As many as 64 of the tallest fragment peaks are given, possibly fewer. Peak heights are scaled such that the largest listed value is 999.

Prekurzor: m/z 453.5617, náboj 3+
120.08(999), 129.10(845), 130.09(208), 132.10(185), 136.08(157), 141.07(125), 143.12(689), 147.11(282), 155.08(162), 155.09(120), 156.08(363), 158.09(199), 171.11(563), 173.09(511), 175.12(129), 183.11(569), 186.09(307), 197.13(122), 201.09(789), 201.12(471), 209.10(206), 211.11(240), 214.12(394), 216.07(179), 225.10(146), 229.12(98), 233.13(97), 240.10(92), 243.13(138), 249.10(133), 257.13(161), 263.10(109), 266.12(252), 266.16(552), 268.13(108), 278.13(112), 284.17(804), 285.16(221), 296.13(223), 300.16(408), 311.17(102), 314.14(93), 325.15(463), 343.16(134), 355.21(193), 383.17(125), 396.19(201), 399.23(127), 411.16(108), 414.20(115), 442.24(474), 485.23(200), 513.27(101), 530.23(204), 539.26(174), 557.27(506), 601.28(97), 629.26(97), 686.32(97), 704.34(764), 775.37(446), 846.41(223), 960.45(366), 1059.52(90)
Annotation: 120.08 immonium F, 129.10 y1-H2O, 130.09 y1-NH3, 143.12 a2, 147.11 y1, 158.09 NA-CO internal, 171.11 b2, 173.09 AE-CO internal, 186.09 NA internal, 201.09 AE internal, 201.12 EV-CO internal, 209.10 AH internal, 211.11 EV-H2O internal, 214.12 VN internal, 229.12 EV internal, 257.13 NAA internal, 263.10 FD internal, 266.16 y2-H2O, 278.13 SAH-H2O internal, 284.17 y2, 285.16 VNA internal, 296.13 SAH internal, 300.16 b3, 325.15 EVN-H2O internal, 343.16 EVN internal, 355.21 y3, 399.23 b4, 411.16 DSAH internal, 414.20 AEVN internal, 442.24 y4, 513.27 b5, 539.26 y5-H2O, 557.27 y5, 686.32 y6-H2O, 704.34 y6, 775.37 y7, 846.41 y8, 960.45 y9, 1059.52 y10
Potential peptides: {"VAEVNAAFDSAHK": "99%"}
Formula: C59H91N17O20
Theoretical neutral mass: 1357.6626 Da
Precursor mass error: +0.5 ppm
Explained intensity: 77%
Bonds covered: 11 of 12

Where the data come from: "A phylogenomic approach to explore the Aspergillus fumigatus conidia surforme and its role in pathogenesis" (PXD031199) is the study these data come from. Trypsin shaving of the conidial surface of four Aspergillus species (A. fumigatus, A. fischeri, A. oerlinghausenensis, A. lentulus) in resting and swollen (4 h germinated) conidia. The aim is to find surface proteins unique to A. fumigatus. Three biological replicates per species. Sample details: material: conidial surface peptides (trypsin shaving); medium: potato dextrose agar. Protease used: trypsin. Spectra were acquired on Q Exactive HF.